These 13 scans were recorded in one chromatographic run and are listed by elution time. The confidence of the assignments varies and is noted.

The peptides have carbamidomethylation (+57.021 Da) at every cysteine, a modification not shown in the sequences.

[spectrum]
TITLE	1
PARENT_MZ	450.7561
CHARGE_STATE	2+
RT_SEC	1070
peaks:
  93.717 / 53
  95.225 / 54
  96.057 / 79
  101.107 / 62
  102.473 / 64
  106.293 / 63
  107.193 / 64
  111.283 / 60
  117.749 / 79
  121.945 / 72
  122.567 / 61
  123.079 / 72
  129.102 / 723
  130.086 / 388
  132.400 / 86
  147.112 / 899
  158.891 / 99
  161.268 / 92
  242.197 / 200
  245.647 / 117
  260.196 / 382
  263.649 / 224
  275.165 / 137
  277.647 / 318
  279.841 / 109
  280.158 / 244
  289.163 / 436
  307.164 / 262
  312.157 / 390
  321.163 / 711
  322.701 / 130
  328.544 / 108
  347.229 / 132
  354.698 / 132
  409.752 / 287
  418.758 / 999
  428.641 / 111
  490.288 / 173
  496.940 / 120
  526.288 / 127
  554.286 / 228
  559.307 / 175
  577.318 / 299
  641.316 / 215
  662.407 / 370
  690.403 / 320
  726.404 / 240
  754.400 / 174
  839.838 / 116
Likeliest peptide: RIM[Oxidation]HSLK (80%)
Fragment ions: 101.107 imm K, 129.102 y1-H2O, 130.086 y1-NH3, 147.112 y1, 242.197 a2, 260.196 y2, 277.647 b4^2, 312.157 b5-H2O^2, 321.163 b5^2, 347.229 y3, 418.758 precursor-CH4SO^2, 490.288 b4-CH4SO, 526.288 a4, 554.286 b4, 577.318 b5-CH4SO, 641.316 b5, 690.403 b6-CH4SO, 726.404 a6, 754.400 b6

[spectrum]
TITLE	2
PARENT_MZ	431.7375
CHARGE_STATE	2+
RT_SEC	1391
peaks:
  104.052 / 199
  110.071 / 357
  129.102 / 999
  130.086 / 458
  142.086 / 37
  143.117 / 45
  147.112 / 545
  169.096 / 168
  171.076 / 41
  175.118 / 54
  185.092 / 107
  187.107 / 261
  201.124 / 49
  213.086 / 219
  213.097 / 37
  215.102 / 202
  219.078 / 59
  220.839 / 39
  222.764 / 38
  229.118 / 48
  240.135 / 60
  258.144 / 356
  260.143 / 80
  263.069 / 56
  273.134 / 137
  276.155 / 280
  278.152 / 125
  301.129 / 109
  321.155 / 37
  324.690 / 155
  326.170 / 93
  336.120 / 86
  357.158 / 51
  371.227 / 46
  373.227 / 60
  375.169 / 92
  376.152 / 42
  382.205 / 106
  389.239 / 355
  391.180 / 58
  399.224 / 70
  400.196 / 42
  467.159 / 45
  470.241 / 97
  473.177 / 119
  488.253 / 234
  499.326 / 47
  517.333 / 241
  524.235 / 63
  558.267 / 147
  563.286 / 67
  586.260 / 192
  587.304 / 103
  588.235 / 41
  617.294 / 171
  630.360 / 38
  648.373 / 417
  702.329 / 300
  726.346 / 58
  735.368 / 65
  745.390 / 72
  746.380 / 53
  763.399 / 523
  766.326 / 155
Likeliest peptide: VDMKLEK (99%)
Calculated monoisotopic mass: 861.4630 Da
Fragment ions: 104.052 imm M, 129.102 y1-H2O, 130.086 y1-NH3, 147.112 y1, 187.107 a2, 215.102 b2, 258.144 y2-H2O, 260.143 int(MK), 276.155 y2, 324.690 y5^2, 371.227 y3-H2O, 373.227 int(MKL), 375.169 int(DMK), 382.205 y6^2, 389.239 y3, 488.253 int(DMKL), 499.326 y4-H2O, 517.333 y4, 630.360 y5-H2O, 648.373 y5, 745.390 y6-H2O, 746.380 y6-NH3, 763.399 y6
Apparently also in the isolation window: HYDGLMK [z=2] - 278.152 y2, 301.129 b2, 473.177 b4, 563.286 y5, 586.260 b5, 726.346 y6

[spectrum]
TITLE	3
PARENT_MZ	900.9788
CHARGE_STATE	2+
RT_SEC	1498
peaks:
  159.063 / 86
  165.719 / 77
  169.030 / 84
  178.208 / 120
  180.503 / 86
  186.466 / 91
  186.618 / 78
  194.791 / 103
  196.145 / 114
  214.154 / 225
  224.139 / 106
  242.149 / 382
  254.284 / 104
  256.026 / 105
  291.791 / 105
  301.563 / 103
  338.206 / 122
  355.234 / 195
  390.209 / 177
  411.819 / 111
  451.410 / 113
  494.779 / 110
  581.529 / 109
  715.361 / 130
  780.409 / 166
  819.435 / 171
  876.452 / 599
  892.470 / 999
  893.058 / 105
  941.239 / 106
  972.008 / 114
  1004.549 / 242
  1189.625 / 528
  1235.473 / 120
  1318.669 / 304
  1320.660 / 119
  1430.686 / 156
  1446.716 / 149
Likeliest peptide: QLLQEGQKGTSQISQR (99%)
Calculated monoisotopic mass: 1799.9490 Da
Fragment ions: 214.154 a2, 224.139 b2-H2O, 242.149 b2, 338.206 b3-NH3, 355.234 b3, 390.209 y3, 715.361 y13-NH3^2, 780.409 y14^2, 819.435 y7, 876.452 y8, 892.470 precursor-NH3^2, 1004.549 y9, 1189.625 y11, 1318.669 y12, 1446.716 y13

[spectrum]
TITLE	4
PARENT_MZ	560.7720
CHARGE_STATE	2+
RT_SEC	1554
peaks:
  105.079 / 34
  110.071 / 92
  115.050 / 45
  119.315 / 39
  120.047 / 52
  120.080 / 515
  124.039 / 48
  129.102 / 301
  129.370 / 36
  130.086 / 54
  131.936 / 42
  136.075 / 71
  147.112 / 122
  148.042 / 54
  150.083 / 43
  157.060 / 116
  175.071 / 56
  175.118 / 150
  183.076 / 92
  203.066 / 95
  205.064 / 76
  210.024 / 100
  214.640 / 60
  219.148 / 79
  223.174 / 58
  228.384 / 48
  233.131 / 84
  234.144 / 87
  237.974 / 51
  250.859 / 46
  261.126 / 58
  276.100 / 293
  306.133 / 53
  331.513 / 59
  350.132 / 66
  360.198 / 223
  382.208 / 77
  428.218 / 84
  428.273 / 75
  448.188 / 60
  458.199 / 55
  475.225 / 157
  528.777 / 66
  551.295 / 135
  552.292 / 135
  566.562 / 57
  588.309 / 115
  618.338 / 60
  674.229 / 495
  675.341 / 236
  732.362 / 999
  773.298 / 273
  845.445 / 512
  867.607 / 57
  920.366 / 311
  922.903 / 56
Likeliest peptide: AGM[Oxidation]LGSIDANR (99%)
Calculated monoisotopic mass: 1119.5343 Da
Fragment ions: 175.118 y1, 276.100 b3, 360.198 y3, 382.208 b5-CH4SO, 458.199 y4-NH3, 475.225 y4, 528.777 precursor-CH4SO^2, 588.309 y5, 675.341 y6, 732.362 y7, 845.445 y8

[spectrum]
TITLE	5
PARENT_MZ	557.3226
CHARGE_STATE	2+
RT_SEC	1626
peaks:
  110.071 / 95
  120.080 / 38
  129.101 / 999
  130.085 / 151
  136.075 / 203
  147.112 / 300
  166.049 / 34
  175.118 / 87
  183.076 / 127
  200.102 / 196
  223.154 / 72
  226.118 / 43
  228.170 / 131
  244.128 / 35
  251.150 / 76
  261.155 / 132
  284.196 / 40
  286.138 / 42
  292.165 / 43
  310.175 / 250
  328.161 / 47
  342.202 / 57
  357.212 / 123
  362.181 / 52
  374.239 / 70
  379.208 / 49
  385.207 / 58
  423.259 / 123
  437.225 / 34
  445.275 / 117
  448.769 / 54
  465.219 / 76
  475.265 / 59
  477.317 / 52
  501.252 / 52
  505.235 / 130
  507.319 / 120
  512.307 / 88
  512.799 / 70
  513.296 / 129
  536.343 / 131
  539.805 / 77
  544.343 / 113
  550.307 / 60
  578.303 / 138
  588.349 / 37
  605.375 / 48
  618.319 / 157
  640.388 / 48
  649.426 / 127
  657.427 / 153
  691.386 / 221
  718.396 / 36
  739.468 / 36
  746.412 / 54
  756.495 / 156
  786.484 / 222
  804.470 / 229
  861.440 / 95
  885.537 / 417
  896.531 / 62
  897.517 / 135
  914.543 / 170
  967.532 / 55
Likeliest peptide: AQQHLLLYK (99%)
Calculated monoisotopic mass: 1112.6342 Da
Fragment ions: 110.071 imm H, 129.101 y1-H2O, 130.085 y1-NH3, 136.075 imm Y, 147.112 y1, 183.076 b2-NH3, 200.102 b2, 223.154 int(HL-CO), 251.150 int(HL), 292.165 y2-H2O, 310.175 y2, 328.161 b3, 379.208 int(QHL), 423.259 y3, 437.225 a4, 465.219 b4, 475.265 b8-H2O^2, 477.317 int(HLLL), 513.296 y8-NH3^2, 536.343 y4, 550.307 a5, 578.303 b5, 649.426 y5, 691.386 b6, 786.484 y6, 804.470 b7, 897.517 y7-NH3, 914.543 y7, 967.532 b8
Apparently also in the isolation window: VKEVIVAINK [z=2] - 228.170 b2, 261.155 y2, 357.212 b3, 374.239 y3, 445.275 y4, 544.343 y5, 657.427 y6, 739.468 b7, 756.495 y7, 885.537 y8

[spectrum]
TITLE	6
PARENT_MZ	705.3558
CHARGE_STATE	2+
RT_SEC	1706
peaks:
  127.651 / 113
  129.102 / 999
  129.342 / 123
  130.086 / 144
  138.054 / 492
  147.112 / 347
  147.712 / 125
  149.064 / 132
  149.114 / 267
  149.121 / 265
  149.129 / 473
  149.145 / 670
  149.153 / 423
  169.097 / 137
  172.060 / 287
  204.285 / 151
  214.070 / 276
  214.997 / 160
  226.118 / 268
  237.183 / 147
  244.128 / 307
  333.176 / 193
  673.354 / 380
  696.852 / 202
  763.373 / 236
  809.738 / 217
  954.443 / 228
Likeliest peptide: KDLVQFAM[Oxidation]QGEK (90%)
Calculated monoisotopic mass: 1408.7021 Da
Fragment ions: 129.102 y1-H2O, 130.086 y1-NH3, 147.112 y1, 226.118 b2-H2O, 244.128 b2, 333.176 y3, 696.852 precursor-NH3^2, 954.443 y8

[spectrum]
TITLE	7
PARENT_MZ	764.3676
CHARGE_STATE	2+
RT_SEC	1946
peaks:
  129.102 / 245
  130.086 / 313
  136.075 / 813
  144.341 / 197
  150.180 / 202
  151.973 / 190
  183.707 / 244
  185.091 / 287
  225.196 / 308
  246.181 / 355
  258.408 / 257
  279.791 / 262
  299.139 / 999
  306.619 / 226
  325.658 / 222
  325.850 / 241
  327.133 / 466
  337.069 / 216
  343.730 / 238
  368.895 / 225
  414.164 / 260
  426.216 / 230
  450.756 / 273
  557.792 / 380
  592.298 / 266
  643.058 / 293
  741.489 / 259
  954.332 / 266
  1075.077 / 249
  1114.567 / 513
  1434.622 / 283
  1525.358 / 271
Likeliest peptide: YYSPTQNDLAEVK (90%)
Calculated monoisotopic mass: 1526.7253 Da
Fragment ions: 129.102 y1-H2O, 130.086 y1-NH3, 136.075 imm Y, 185.091 int(SP), 246.181 y2, 299.139 a2, 327.133 b2, 414.164 b3, 557.792 y10^2, 592.298 y11-H2O^2, 1114.567 y10

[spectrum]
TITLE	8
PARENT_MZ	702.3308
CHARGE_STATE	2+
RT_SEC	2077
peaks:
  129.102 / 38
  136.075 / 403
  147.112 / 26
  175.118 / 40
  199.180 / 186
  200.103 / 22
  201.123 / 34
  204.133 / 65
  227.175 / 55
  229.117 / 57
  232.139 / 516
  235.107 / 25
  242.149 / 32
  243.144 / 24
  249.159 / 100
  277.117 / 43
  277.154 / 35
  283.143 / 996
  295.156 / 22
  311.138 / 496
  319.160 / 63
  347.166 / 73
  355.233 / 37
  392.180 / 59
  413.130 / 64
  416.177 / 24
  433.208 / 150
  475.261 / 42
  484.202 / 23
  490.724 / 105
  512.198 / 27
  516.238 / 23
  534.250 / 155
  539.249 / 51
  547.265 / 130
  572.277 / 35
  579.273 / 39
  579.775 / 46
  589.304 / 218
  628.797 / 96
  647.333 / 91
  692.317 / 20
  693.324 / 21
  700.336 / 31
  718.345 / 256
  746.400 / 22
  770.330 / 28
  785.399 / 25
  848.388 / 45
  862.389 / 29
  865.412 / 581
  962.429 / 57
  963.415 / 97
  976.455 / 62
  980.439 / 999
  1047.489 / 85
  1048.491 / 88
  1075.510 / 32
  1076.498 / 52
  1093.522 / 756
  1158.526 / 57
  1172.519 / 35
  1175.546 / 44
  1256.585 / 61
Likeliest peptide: FYIDFENKDGR (99%)
Calculated monoisotopic mass: 1402.6517 Da
Fragment ions: 136.075 imm Y, 175.118 y1, 201.123 int(ID-CO), 229.117 int(ID), 232.139 y2, 243.144 int(NK), 249.159 int(YI-CO), 277.117 int(FE), 277.154 int(YI), 283.143 a2, 295.156 y5^2, 311.138 b2, 347.166 y3, 392.180 int(YID), 433.208 y7^2, 475.261 y4, 490.724 y8^2, 539.249 b4, 547.265 y9^2, 572.277 y5-NH3, 589.304 y5, 628.797 y10^2, 693.324 precursor-H2O^2, 700.336 y6-H2O, 718.345 y6, 848.388 y7-NH3, 865.412 y7, 962.429 y8-H2O, 963.415 y8-NH3, 980.439 y8, 1075.510 y9-H2O, 1076.498 y9-NH3, 1093.522 y9, 1172.519 b9, 1256.585 y10

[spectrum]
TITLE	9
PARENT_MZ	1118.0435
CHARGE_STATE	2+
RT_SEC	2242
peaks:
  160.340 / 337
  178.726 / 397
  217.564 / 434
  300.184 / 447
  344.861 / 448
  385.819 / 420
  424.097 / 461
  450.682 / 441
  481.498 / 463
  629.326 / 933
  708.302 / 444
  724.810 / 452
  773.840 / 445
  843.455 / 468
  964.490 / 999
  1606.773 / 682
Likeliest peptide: RAYSFEPIPTDDLTPEQQK (60%)
Fragment ions: 629.326 y5, 843.455 y7, 964.490 b8, 1606.773 b14

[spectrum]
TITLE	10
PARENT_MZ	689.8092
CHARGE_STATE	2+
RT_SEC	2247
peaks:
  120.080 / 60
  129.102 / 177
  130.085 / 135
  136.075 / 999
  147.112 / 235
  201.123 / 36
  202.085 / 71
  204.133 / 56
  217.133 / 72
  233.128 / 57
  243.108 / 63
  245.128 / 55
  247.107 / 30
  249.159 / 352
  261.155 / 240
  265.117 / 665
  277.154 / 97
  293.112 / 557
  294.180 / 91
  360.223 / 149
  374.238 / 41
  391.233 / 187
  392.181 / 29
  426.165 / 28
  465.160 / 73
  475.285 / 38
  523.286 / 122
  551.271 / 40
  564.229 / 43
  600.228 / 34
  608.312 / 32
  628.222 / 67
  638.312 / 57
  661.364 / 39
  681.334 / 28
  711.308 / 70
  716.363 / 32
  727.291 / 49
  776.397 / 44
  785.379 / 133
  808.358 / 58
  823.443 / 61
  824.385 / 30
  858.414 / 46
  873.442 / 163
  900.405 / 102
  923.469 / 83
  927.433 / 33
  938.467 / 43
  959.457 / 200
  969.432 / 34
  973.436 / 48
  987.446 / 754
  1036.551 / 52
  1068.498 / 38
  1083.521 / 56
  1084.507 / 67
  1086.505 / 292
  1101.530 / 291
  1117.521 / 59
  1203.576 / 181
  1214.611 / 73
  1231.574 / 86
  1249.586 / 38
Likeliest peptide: YEVSDFDYVGGK (99%)
Calculated monoisotopic mass: 1377.6089 Da
Fragment ions: 120.080 imm F, 129.102 y1-H2O, 130.085 y1-NH3, 136.075 imm Y, 147.112 y1, 204.133 y2, 261.155 y3, 265.117 a2, 293.112 b2, 360.223 y4, 392.181 b3, 426.165 int(FDY), 465.160 int(SDFD), 523.286 y5, 638.312 y6, 785.379 y7, 900.405 y8, 969.432 y9-H2O, 987.446 y9, 1068.498 y10-H2O, 1086.505 y10
Apparently also in the isolation window: AGNFNPDWTGGLK [z=2] - 243.108 b3, 374.238 y4, 475.285 y5, 661.364 y6, 873.442 y8

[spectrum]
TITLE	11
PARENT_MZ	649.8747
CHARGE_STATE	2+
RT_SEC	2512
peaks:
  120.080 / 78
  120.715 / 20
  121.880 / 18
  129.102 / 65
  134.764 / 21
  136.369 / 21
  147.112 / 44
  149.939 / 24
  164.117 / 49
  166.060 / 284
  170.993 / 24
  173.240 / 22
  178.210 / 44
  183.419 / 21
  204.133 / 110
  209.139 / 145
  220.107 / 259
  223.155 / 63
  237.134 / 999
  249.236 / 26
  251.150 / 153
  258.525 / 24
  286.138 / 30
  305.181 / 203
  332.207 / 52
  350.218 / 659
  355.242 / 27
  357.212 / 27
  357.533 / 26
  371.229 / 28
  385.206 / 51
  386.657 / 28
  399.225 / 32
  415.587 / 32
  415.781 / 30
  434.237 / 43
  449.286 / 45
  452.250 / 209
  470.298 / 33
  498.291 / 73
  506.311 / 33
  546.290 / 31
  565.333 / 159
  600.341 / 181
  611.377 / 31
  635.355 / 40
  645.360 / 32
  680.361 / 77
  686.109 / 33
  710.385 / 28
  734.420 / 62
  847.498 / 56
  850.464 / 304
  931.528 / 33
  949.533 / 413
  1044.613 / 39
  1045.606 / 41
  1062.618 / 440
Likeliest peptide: HIVVGEFIKEK (45%); alternatively HIVGVEFIKEK (30%)
Fragment ions, assuming the first: 120.080 imm F, 129.102 y1-H2O, 147.112 y1, 223.155 a2, 251.150 b2, 286.138 int(VGE), 332.207 b3-H2O, 350.218 b3, 371.229 int(IKE), 385.206 int(VVGE), 449.286 b4, 506.311 b5, 635.355 b6, 850.464 y7, 931.528 y8-H2O, 949.533 y8

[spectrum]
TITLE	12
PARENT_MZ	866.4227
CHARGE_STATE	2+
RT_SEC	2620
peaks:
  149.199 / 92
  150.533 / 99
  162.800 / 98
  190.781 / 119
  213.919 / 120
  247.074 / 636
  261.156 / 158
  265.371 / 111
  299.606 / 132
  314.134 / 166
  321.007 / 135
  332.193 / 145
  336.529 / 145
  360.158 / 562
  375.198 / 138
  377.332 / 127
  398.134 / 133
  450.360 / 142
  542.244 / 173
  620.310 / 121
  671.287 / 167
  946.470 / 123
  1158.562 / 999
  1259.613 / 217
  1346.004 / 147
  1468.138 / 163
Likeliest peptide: MDILTPSEIDEINNK (90%)
Calculated monoisotopic mass: 1730.8397 Da
Fragment ions: 247.074 b2, 261.156 y2, 314.134 int(PSE), 360.158 b3, 375.198 y3, 542.244 int(PSEID), 671.287 int(PSEIDE), 1158.562 y10, 1259.613 y11

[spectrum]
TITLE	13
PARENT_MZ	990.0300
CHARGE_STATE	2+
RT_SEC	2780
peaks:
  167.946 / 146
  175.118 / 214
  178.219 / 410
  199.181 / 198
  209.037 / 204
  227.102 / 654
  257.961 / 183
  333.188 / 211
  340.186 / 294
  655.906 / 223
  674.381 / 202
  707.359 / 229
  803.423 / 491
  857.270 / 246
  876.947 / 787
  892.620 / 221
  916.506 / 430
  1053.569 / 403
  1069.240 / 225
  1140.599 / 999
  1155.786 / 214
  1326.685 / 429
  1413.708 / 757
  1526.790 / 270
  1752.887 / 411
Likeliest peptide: IIPELSWSHLEVLEASR (99%)
Calculated monoisotopic mass: 1978.0524 Da
Fragment ions: 175.118 y1, 199.181 a2, 227.102 int(PE), 333.188 y3, 340.186 int(IPE), 674.381 y6, 707.359 y12^2, 803.423 y7, 876.947 y15^2, 916.506 y8, 1053.569 y9, 1140.599 y10, 1326.685 y11, 1413.708 y12, 1526.790 y13, 1752.887 y15

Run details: The sample was sourced from Flavobacterium johnsoniae UW101. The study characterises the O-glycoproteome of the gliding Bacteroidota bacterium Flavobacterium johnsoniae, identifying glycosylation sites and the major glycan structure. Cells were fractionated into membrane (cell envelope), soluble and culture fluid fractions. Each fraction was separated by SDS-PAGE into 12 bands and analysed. Experimental condition: strain: UW101; extract: SDS-PAGE gel bands, trypsin digest. Cleavage enzyme: trypsin. MS/MS acquired on Orbitrap Fusion Lumos.